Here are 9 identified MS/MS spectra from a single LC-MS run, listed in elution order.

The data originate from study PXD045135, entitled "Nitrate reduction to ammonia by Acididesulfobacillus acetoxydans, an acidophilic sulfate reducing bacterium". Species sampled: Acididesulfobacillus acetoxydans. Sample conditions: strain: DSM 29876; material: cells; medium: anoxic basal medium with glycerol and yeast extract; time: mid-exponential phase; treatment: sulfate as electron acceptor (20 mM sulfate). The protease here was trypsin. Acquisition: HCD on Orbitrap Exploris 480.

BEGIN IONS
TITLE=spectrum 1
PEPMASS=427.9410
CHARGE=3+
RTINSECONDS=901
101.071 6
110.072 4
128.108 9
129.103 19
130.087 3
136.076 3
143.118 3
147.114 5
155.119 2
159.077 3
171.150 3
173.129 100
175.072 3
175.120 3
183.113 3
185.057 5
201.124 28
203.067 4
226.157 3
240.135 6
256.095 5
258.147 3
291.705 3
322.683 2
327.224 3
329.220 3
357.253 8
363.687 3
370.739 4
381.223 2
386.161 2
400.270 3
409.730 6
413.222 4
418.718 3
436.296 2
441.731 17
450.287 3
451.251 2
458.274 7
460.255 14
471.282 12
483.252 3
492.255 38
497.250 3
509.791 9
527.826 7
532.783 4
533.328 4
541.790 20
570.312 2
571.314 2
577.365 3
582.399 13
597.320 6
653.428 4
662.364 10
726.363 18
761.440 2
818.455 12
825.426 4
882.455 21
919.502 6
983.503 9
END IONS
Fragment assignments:
ion	m/z
y1	175.120
y8 2+	471.282
y9 2+	527.826
y10 2+	577.365
Candidate: KVIPLSEAIRR [0.90]
Theoretical neutral mass: 1280.7929 Da
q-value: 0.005
Apparently also in the isolation window: TVVTGVEM[+15.9949]FRK [z=3] - y1 147.114, b2 201.124, y4 597.320, y5 726.363, y6 825.426, y7 882.455, y8 983.503

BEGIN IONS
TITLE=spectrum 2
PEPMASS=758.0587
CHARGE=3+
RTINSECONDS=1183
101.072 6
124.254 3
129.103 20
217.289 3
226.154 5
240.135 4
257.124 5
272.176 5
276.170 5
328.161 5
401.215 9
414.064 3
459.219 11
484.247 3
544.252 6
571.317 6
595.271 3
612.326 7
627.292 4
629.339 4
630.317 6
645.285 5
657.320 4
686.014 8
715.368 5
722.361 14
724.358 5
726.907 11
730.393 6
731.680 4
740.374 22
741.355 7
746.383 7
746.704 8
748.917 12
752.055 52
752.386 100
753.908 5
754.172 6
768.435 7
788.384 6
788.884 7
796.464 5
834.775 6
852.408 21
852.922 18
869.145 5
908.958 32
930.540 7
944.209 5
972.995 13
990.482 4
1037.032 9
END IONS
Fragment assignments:
ion	m/z
y2	276.170
y13 2+	788.384
y14 2+	852.408
y15 2+	908.958
y16 2+	972.995
y17 2+	1037.032
y18 3+	715.368
b3	328.161
b13-H2O 2+	740.374
b17-NH3 2+	990.482
a1	101.072
precursor-H2O 3+	752.055
precursor-NH3 3+	752.386
y13 2+ isotope	788.884
Candidate: QAQKLQENMARAQEELQTR [0.90]
Theoretical neutral mass: 2271.1390 Da
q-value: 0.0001

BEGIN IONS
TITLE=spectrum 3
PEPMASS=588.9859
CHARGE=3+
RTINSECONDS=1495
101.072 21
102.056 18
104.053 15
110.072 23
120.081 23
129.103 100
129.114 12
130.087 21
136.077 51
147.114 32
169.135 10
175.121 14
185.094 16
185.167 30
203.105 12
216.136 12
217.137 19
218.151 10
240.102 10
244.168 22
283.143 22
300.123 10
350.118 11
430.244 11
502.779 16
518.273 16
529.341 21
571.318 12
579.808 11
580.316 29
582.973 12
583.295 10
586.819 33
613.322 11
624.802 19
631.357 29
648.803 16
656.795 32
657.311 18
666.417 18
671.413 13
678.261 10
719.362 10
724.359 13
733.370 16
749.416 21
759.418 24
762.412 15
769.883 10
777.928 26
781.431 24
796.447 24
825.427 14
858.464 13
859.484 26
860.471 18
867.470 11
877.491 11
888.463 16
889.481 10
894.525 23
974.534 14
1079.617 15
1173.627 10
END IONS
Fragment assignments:
ion	m/z
y1	147.114
y5	529.341
y7	749.416
y8	877.491
b4	518.273
b5	631.357
b6	759.418
b7	888.463
y1-H2O	129.103
y1-NH3	130.087
y8-H2O	859.484
y8-NH3	860.471
y8-H2O 2+	430.244
precursor-H2O 3+	582.973
precursor-NH3 3+	583.295
imm Q	101.072
imm E	102.056
imm F	120.081
imm R	129.114
imm Y	136.077
Candidate: VRDFLQEQGYPVSVK [0.99]
Theoretical neutral mass: 1763.9206 Da
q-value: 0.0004

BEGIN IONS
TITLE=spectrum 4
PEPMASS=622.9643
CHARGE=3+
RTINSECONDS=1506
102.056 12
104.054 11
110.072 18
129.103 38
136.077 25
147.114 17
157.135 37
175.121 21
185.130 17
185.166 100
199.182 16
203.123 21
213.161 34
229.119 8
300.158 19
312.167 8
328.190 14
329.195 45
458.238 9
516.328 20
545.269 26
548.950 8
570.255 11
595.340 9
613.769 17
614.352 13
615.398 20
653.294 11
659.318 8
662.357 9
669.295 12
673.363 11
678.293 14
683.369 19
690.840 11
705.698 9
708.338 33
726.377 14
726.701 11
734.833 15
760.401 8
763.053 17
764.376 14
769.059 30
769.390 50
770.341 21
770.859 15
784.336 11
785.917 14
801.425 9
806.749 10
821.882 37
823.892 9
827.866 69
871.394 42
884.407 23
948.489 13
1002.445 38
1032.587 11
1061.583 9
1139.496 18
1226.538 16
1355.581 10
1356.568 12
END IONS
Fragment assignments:
ion	m/z
y1	175.121
y3	329.195
y4	458.238
y5	545.269
y6	708.338
y7	871.394
y8	1002.445
y9	1139.496
y9 2+	570.255
y10	1226.538
y10 2+	613.769
y11	1355.581
y11 2+	678.293
y12 2+	734.833
y13 2+	770.341
y14 2+	827.866
y15 2+	884.407
b2	213.161
b3	328.190
y3-NH3	312.167
y11-H2O 2+	669.295
a2	185.166
AI-CO internal	157.135
AI internal	185.130
LD internal	229.119
LDA internal	300.158
imm E	102.056
imm M	104.054
imm H	110.072
imm Y	136.077
Candidate: VLDAIESHMYYSEPGR [0.99]
Theoretical neutral mass: 1865.8618 Da
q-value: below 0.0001
Apparently also in the isolation window: NAIFQGIAAGER [z=2] - y7 673.363, y8 801.425, y9 948.489, y10 1061.583

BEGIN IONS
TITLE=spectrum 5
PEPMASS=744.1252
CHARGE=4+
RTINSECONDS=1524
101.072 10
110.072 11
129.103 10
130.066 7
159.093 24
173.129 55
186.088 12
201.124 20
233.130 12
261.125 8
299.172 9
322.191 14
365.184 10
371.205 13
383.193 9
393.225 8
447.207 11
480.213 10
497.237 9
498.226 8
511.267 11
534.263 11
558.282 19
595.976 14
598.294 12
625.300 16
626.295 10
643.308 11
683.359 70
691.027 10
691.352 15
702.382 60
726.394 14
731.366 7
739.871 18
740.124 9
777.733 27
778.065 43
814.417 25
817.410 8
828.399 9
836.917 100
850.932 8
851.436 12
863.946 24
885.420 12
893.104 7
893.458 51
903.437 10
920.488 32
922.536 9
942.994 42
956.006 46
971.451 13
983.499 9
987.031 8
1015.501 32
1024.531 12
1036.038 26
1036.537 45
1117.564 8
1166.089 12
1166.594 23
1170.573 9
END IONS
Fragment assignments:
ion	m/z
y6	702.382
y7	817.410
y12 2+	731.366
y14 2+	836.917
y14 3+	558.282
y15 2+	893.458
y15 3+	595.976
y16 2+	942.994
y17 2+	1036.038
y17 3+	691.027
y18 2+	1117.564
y19 2+	1166.089
y19 3+	777.733
b2	186.088
b3	299.172
b6	643.308
y14-NH3 2+	828.399
b4-NH3	383.193
b5-H2O	497.237
b5-NH3	498.226
b6-H2O	625.300
b8-H2O	885.420
b10-H2O	1170.573
a1	101.072
precursor-NH3 4+	739.871
TV-CO internal	173.129
TV internal	201.124
PY-CO internal	233.130
PY internal	261.125
PYW internal	447.207
imm H	110.072
imm W	159.093
precursor-NH3 4+ isotope	740.124
y19 3+ isotope	778.065
y17 2+ isotope	1036.537
y19 2+ isotope	1166.594
Candidate: QGLTDQPYWVLPNHVHRDDPETTVR [0.90]
Theoretical neutral mass: 2972.4529 Da
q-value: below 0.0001

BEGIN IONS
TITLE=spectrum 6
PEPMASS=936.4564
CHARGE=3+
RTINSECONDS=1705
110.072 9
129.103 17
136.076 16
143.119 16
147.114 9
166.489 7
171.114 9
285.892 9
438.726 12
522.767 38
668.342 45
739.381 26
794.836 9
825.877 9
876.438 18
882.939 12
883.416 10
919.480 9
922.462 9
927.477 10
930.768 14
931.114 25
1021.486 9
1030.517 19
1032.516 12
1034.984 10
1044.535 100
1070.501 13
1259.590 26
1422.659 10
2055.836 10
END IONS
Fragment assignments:
ion	m/z
y1	147.114
y6	668.342
y7	739.381
y8	876.438
y8 2+	438.726
y10	1044.535
y10 2+	522.767
b2	171.114
b9	1030.517
b11	1259.590
b12	1422.659
b14 2+	825.877
b18 2+	1034.984
b19 2+	1070.501
y1-H2O	129.103
a2	143.119
precursor-NH3 3+	930.768
imm H	110.072
imm Y	136.076
Candidate: AVETGRMWVNDYNNLPAHAPFGGYK [0.90]
Theoretical neutral mass: 2806.3286 Da
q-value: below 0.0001

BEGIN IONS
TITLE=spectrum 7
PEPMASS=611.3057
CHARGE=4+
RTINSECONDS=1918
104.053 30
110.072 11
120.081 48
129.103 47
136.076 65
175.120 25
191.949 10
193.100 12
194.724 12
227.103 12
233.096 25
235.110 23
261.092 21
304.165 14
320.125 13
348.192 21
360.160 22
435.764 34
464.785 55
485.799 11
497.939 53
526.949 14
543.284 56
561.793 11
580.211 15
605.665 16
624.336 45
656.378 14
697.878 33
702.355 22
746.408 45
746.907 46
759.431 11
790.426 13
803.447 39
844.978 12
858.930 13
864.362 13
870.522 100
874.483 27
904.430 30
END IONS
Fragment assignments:
ion	m/z
y1	175.120
y8	870.522
y8 2+	435.764
y12 2+	697.878
y13 2+	746.408
y13 3+	497.939
y14 3+	526.949
b2	261.092
b5	580.211
b8	864.362
a2	233.096
PE internal	227.103
GFD internal	320.125
PFD internal	360.160
imm M	104.053
imm F	120.081
imm Y	136.076
y13 2+ isotope	746.907
Candidate: MEGFDLGNSPFDYVPEKVGGKR [0.90]
Theoretical neutral mass: 2441.1685 Da
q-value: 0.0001

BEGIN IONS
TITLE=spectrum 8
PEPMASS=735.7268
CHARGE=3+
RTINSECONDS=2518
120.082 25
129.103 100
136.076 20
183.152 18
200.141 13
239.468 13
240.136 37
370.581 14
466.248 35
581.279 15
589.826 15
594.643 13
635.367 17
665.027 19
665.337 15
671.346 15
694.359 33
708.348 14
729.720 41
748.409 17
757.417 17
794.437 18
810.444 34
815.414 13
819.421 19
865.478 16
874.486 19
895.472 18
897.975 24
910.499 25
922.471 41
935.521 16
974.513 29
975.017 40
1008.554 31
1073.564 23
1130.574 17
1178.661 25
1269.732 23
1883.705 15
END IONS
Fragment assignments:
ion	m/z
y4	466.248
y5	581.279
y6	694.359
y9	1008.554
y11	1178.661
y11 2+	589.826
y15 2+	810.444
y16 2+	874.486
y18 2+	974.513
y16-H2O 2+	865.478
b2-H2O	240.136
precursor-H2O 3+	729.720
imm Y	136.076
y18 2+ isotope	975.017
Candidate: EKEAQAIEQAVSKVLDAGYR [0.90]
Theoretical neutral mass: 2204.1437 Da
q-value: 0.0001

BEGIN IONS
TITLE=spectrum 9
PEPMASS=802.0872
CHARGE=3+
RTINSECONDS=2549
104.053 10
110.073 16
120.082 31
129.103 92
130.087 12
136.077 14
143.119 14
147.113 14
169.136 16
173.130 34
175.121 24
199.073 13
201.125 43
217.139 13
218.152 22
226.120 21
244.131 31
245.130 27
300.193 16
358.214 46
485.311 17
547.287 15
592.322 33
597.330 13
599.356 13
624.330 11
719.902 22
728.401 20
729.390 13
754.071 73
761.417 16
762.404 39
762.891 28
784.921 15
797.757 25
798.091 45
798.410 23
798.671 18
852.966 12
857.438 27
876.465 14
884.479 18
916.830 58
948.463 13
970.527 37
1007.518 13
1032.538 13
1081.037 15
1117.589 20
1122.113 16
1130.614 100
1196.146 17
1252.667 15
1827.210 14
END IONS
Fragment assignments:
ion	m/z
y1	147.113
y2	218.152
y5	485.311
y6	599.356
y7	728.401
y8	857.438
y9	970.527
y10	1117.589
b2	201.125
b3	300.193
y1-H2O	129.103
y1-NH3	130.087
b6-H2O	597.330
a2	173.130
imm F	120.082
Candidate: SIVESVTADGLNTFLEENPAVAK [0.90]
Theoretical neutral mass: 2403.2169 Da
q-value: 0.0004